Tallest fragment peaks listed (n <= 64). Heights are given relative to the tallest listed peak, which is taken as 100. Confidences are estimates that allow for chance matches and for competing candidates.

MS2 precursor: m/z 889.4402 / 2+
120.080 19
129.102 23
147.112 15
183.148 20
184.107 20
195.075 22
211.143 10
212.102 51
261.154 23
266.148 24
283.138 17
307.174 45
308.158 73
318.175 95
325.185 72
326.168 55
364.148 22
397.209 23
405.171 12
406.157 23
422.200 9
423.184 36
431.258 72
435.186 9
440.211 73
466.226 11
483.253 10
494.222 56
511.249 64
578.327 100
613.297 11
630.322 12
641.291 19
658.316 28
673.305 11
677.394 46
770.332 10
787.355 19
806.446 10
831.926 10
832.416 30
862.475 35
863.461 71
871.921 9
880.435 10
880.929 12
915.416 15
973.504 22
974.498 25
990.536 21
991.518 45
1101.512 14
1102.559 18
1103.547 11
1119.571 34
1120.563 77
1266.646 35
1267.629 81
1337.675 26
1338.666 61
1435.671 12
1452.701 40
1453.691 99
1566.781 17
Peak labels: 147.112 -> y1 | 261.154 -> y2 | 318.175 -> y3 | 431.258 -> y4 | 578.327 -> y5 | 677.394 -> y6 | 863.461 -> y8 | 991.518 -> y9 | 1120.563 -> y10 | 1267.629 -> y11 | 1338.666 -> y12 | 1453.691 -> y13 | 1566.781 -> y14 | 832.416 -> y15^2 | 212.102 -> b2 | 325.185 -> b3 | 440.211 -> b4 | 511.249 -> b5 | 658.316 -> b6 | 787.355 -> b7 | 915.416 -> b8 | 129.102 -> y1-H2O | 974.498 -> y9-NH3 | 1435.671 -> y13-H2O | 195.075 -> b2-NH3 | 307.174 -> b3-H2O | 308.158 -> b3-NH3 | 422.200 -> b4-H2O | 423.184 -> b4-NH3 | 494.222 -> b5-NH3 | 641.291 -> b6-NH3 | 770.332 -> b7-NH3 | 184.107 -> a2 | 483.253 -> a5 | 630.322 -> a6 | 880.435 -> parent-H2O^2 | 880.929 -> parent-NH3^2 | 183.148 -> internal PL-CO | 211.143 -> internal PL | 326.168 -> internal PLD | 397.209 -> internal PLDA | 120.080 -> Imm-F
Ranked matches:
  NPLDAFEQGQ(deam)VFLGNK: fairly confident
Modifications: deamidation on Q10
Molecular formula: C80H120N20O26
Calculated mass: 1776.8683 Da
Cleavages seen: 14 of 15
Source protein: Arf-GAP with dual PH domain-containing protein 2 (ADAP2, Q9NPF8)
Residues: 292-307
Precursor neutral mass: 1776.866 Da
Order taken from the database: G9-Q10

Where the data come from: Species of origin: Homo sapiens. The protease used was trypsin. Fragmentation by HCD.